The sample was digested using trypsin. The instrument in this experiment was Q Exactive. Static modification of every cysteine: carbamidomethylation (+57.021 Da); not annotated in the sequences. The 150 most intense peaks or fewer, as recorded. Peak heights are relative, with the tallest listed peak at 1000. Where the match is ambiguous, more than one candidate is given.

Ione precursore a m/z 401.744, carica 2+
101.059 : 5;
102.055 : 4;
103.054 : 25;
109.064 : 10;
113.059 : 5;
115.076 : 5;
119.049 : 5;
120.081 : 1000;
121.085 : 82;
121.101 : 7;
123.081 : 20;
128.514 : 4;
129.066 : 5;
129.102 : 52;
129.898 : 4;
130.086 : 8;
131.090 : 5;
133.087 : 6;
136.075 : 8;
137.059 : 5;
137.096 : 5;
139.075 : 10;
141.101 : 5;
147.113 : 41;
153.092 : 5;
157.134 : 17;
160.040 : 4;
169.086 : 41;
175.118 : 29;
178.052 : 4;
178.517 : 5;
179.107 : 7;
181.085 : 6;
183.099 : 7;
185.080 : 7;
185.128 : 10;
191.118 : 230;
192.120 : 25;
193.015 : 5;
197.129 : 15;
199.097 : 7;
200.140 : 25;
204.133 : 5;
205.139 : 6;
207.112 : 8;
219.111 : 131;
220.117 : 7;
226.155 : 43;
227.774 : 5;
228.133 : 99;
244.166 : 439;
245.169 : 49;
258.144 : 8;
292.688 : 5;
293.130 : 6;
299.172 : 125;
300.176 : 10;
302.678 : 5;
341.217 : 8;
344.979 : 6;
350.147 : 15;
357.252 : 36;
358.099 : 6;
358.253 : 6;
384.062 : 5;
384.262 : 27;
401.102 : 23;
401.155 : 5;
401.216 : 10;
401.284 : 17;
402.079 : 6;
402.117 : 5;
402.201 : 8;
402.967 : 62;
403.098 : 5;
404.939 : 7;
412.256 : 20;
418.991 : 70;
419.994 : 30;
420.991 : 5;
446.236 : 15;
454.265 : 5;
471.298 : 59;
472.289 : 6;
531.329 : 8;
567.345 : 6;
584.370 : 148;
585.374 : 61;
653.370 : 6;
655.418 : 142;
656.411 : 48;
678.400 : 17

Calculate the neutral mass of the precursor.
Using (m/z − 1.00728) × 2, the mass is 801.473 Da.

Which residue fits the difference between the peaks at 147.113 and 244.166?
Between the peaks lies a gap of 97.053, matching proline (P), for which the residue mass is 97.053.

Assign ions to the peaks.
{"147.113": "y1", "244.166": "y2", "357.252": "y3", "471.298": "y4", "584.370": "y5", "292.688": "y5^2", "655.418": "y6", "219.111": "b2", "446.236": "b4", "129.102": "y1-H2O", "130.086": "y1-NH3", "226.155": "y2-H2O", "454.265": "y4-NH3", "567.345": "y5-NH3", "191.118": "a2", "157.134": "internal AI-CO", "185.128": "internal AI", "200.140": "internal IN-CO", "228.133": "internal IN", "299.172": "internal AIN", "341.217": "internal INI", "412.256": "internal AINI", "120.081": "Imm-F", "121.085": "Imm-F iso1", "192.120": "a2 iso1", "245.169": "y2 iso1", "300.176": "internal AIN iso1", "358.253": "y3 iso1", "585.374": "y5 iso1"}

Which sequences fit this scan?
FAINIPK (confidence 0.99)

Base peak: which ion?
Peak at m/z 120.081, assigned Imm-F: the immonium ion of phenylalanine.

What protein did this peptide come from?
Succinate--CoA ligase [ADP-forming] subunit beta (sucC, P80886), residues 165 to 171.

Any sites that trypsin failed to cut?
Missed cleavages: none.